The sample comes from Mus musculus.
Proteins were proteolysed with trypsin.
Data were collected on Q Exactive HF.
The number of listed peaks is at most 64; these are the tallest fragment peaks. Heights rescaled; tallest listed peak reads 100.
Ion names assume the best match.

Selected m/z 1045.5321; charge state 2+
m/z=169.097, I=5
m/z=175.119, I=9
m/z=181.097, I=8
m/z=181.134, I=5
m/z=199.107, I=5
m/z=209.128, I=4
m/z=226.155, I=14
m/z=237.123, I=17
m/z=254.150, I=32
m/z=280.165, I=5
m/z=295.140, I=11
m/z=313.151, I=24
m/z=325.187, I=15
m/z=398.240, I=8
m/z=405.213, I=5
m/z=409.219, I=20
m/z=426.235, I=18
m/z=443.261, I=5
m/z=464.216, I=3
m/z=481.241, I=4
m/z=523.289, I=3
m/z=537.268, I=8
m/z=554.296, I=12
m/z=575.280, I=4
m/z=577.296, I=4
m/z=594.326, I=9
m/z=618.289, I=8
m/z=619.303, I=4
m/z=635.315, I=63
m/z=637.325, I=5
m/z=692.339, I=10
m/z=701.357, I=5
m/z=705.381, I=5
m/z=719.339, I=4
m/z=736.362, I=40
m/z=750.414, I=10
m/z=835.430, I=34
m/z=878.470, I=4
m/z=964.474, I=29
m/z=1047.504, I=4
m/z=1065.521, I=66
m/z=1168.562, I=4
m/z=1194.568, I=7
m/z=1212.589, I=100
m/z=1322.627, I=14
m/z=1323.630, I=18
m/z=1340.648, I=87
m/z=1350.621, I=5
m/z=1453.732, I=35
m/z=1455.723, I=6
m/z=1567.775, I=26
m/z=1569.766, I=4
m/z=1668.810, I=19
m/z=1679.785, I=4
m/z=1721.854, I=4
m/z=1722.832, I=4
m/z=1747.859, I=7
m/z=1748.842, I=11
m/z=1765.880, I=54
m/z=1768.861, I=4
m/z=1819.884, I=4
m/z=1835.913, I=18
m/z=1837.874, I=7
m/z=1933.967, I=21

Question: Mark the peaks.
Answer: 169.097 -> internal-PA | 175.119 -> y1 | 181.097 -> internal-PT-H2O | 199.107 -> internal-PT | 226.155 -> a2 | 254.150 -> b2 | 295.140 -> internal-PTN-H2O | 313.151 -> internal-PTN | 325.187 -> b3 | 409.219 -> y3 | 426.235 -> internal-PTNL | 481.241 -> internal-PAPTN | 523.289 -> b5 | 554.296 -> internal-PTNLQ | 594.326 -> internal-PAPTNL | 618.289 -> y5-NH3 | 635.315 -> y5 | 637.325 -> b6 | 701.357 -> internal-PTNLQF | 719.339 -> y6-NH3 | 736.362 -> y6 | 750.414 -> b7 | 835.430 -> y7 | 878.470 -> b8 | 964.474 -> y8 | 1047.504 -> y9-H2O | 1065.521 -> y9 | 1194.568 -> y10-H2O | 1212.589 -> y10 | 1322.627 -> y11-H2O | 1323.630 -> y11-NH3 | 1340.648 -> y11 | 1453.732 -> y12 | 1567.775 -> y13 | 1668.810 -> y14 | 1747.859 -> y15-H2O | 1748.842 -> y15-NH3 | 1765.880 -> y15 | 1768.861 -> b16 | 1819.884 -> y16-NH3 | 1933.967 -> y17

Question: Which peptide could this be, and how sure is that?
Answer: (cam)-VPAPTNLQFTEVTPESFR
Match confidence: probable

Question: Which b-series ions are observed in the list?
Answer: b2, b3, b5, b6, b7, b8 and b16.

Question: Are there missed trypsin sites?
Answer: Zero.

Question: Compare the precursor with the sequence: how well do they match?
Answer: A theoretical m/z of 1045.5313 puts the error at +0.8 ppm.

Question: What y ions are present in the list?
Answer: y1, y3, y5, y6, y7, y8, y9, y10, y11, y12, y13, y14, y15 and y17.